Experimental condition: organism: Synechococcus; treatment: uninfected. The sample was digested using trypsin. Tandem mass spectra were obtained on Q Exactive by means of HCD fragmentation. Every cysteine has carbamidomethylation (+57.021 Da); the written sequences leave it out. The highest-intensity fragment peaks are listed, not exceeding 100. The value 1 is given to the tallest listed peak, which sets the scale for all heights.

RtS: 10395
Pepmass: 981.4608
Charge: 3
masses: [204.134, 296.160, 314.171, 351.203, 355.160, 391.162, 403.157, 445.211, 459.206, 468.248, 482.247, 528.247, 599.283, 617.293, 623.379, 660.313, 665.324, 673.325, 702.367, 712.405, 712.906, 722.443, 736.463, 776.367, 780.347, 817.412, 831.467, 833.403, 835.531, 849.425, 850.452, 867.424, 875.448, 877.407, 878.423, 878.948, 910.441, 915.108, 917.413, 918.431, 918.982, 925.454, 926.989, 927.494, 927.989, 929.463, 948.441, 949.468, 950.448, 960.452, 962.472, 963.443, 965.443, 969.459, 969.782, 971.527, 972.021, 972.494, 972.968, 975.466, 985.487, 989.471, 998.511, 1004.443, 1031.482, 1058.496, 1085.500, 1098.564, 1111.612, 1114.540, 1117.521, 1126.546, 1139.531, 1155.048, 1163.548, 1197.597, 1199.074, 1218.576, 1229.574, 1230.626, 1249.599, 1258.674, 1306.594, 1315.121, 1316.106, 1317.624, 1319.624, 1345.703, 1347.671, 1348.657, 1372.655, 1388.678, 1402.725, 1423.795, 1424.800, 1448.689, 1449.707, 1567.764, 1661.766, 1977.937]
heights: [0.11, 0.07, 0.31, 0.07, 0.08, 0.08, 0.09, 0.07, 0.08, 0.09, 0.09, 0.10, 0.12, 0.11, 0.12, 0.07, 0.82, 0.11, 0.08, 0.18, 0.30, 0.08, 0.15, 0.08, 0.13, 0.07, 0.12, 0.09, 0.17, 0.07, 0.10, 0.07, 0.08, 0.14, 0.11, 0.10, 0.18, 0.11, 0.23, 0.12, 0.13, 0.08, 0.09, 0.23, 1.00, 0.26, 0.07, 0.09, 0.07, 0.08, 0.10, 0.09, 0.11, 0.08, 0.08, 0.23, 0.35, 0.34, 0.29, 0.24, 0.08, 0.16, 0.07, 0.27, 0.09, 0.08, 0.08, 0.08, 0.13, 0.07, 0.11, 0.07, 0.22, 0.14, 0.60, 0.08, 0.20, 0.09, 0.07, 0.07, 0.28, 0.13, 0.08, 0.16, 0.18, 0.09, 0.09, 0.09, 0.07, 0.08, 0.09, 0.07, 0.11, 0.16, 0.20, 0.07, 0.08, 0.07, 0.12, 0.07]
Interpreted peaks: b3-H2O = 296.16; b3 = 314.17; b4 = 445.21; y8 2+ = 459.21; b5-H2O = 528.25; b6-H2O = 599.28; b6 = 617.29; y12 2+ = 660.31; y6 = 665.32; y7 = 780.35; y8 = 917.41; b9-NH3 = 948.44; b9 = 965.44; precursor-H2O 3+ = 975.47; y17 2+ = 989.47; y9 = 1004.44; y10 = 1117.52; b20 2+ = 1139.53; y20-NH3 2+ = 1155.05; y20 2+ = 1163.55; y21 2+ = 1199.07; y11 = 1218.58; y22 2+ = 1249.60; y23-NH3 2+ = 1306.59; y23 2+ = 1315.12; y12 = 1319.62; b12 = 1347.67; y13 = 1448.69; y17 = 1977.94
Top candidate: EALMTAPNHPWVFETTLSHDPGSNYK
Confidence: confident
Chemical formula: C132H192N34O41S; Monoisotopic mass: 2941.3705 Da; Intensity explained: 36%; Cleavages seen: 14 of 25; Order not shown by the fragments: E1-L3, P7-H9, P10-V12, P21-K26